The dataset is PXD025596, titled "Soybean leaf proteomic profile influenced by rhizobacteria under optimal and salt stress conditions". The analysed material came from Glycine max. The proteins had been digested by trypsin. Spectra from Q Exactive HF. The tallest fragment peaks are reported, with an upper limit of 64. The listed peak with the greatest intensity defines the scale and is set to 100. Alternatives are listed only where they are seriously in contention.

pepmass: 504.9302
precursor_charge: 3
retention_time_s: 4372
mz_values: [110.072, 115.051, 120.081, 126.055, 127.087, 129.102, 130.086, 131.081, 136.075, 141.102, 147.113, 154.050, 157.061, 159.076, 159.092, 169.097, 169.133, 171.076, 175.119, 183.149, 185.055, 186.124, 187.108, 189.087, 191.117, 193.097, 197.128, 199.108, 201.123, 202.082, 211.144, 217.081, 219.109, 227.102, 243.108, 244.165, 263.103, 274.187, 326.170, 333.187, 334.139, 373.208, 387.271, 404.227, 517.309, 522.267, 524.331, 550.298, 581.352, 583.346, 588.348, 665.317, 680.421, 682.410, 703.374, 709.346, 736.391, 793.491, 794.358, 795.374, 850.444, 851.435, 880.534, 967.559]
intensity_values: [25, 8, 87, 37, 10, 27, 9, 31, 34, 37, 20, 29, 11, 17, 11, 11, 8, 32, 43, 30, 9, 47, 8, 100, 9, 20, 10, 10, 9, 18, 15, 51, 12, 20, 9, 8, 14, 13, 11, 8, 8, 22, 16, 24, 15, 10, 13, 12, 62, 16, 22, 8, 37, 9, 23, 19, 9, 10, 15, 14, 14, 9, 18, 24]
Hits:
* SESNQSSLVGHLVR (0.99)
Elemental formula: C62H105N21O23; Mass error: -0.3 ppm; Share of listed intensity explained: 30%; Bonds covered: 9 of 13; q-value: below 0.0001
Peak identities: immonium H 110.072; y1 175.119; a2 189.087; b2 217.081; y2 274.187; y3 387.271; y4 524.331; y5 581.352; y6 680.421; y8 880.534; y9 967.559
Probable second peptide in the scan: SAFDALAASR, 2+, precursor 504.76. Ions: b2 159.076; y3 333.187; y4 404.227; y5 517.309; y6 588.348; y7 703.374; y8 850.444